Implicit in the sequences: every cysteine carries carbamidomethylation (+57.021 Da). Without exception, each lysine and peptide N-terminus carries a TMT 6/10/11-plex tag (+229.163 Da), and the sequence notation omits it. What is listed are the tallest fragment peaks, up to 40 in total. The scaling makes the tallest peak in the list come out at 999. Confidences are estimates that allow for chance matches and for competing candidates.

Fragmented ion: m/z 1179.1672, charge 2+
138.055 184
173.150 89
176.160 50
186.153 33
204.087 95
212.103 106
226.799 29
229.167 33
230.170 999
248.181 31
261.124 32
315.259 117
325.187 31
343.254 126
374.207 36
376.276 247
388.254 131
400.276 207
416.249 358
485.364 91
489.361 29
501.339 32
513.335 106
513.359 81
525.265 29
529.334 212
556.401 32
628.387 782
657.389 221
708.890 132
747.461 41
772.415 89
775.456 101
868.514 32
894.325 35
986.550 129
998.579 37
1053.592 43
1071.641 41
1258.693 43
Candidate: LGLDFPNLPYLIDGSHK (prob. 0.99)
Modified residues: only the fixed ones; Chemical formula: C105[13C]8H175N23[15N]2O29; Theoretical neutral mass: 2356.3197 Da; Error: +0.1 ppm; Residues the ladder does not order: P6-N7, P9-Y10, G14-S15
Assigned peaks: {"212.103": "int PN", "230.170": "tag ion", "261.124": "int PY", "315.259": "a1", "325.187": "int PNL", "343.254": "b1", "374.207": "int LPY", "376.276": "y1", "400.276": "b2", "485.364": "a3", "513.335": "y2", "513.359": "b3", "628.387": "b4", "657.389": "y4", "747.461": "a5", "772.415": "y5", "775.456": "b5", "986.550": "b7", "998.579": "y7", "1258.693": "y9"}

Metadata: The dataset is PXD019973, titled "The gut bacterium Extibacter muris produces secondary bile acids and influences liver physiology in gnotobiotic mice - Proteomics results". Species sampled: Mus musculus. Sample details: material: liver. Proteins were proteolysed with trypsin. Mass spectrometer used: Q Exactive HF.